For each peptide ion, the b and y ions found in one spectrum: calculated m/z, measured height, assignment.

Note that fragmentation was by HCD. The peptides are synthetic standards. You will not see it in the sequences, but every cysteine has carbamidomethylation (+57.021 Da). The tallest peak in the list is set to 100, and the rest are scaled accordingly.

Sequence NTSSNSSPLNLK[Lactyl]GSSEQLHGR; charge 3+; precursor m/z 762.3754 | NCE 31
175.119	19	y1+
216.098	94	b2+
232.140	30	y2+
241.645	2	y4++
303.130	2	b3+
369.199	20	y3+
370.196	5	y6++
457.228	6	y8++
482.283	9	y4+
485.739	2	y9++
504.205	6	b5+
585.797	14	y10++
591.237	10	b6+
610.342	11	y5+
642.339	9	y11++
658.328	6	b12++
678.269	1	b7+
739.385	12	y6+
804.429	59	y14++
826.417	11	y7+
838.392	2	b16++
847.945	23	y15++
891.461	2	y16++
913.449	16	y8+
948.482	8	y17++
970.470	100	y9+
991.998	4	y18++
1027.493	1	b19++
1035.514	11	y19++
1056.004	2	b20++
1170.586	33	y10+
1283.670	15	y11+
1315.649	4	b12+
1397.713	6	y12+
1607.850	7	y14+

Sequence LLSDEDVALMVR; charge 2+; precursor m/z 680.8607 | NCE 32
175.119	14	y1+
227.175	34	b2+
274.187	6	y2+
314.207	11	b3+
344.712	1	y6++
405.228	11	y3+
429.234	3	b4+
518.312	11	y4+
558.277	2	b5+
589.349	29	y5+
624.319	1	y11++
673.304	1	b6+
688.417	20	y6+
772.372	1	b7+
803.444	21	y7+
843.409	2	b8+
932.487	18	y8+
1047.514	17	y9+
1134.546	100	y10+
1247.630	5	y11+

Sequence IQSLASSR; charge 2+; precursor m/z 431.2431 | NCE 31
175.119	4	y1+
210.614	1	y4++
242.150	26	b2+
262.151	3	y2+
267.156	1	y5++
329.182	5	b3+
349.183	9	y3+
374.701	2	y7++
420.220	17	y4+
442.266	1	b4+
533.304	11	y5+
620.336	100	y6+
748.395	15	y7+

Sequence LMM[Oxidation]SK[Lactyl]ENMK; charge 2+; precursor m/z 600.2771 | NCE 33
147.113	31	y1+
245.132	30	b2+
261.123	4	y4++
278.153	13	y2+
392.167	10	b3+
392.196	26	y3+
478.215	17	y7++
521.239	32	y4+
543.735	15	y8++
721.355	26	y5+
808.387	100	y6+
955.422	85	y7+
1086.463	19	y8+

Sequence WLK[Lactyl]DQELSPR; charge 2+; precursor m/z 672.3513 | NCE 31
175.119	15	y1+
272.172	100	y2+
300.171	13	b2+
359.204	25	y3+
472.288	14	y4+
500.287	13	b3+
522.770	5	y8++
536.769	1	b8++
579.312	6	y9++
601.330	13	y5+
615.314	5	b4+
729.389	24	y6+
743.372	1	b5+
844.416	55	y7+
985.499	1	b7+
1044.532	79	y8+
1157.616	22	y9+
1169.584	1	b9+

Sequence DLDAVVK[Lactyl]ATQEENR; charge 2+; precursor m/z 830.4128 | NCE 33
175.119	14	y1+
229.118	33	b2+
289.162	12	y2+
344.145	58	b3+
415.182	62	b4+
418.204	11	y3+
514.251	28	b5+
547.247	12	y4+
613.319	5	b6+
675.306	12	y5+
776.353	39	y6+
813.435	23	b7+
847.390	76	y7+
1047.506	88	y8+
1146.575	100	y9+
1245.643	27	y10+
1316.680	8	y11+
1431.707	7	y12+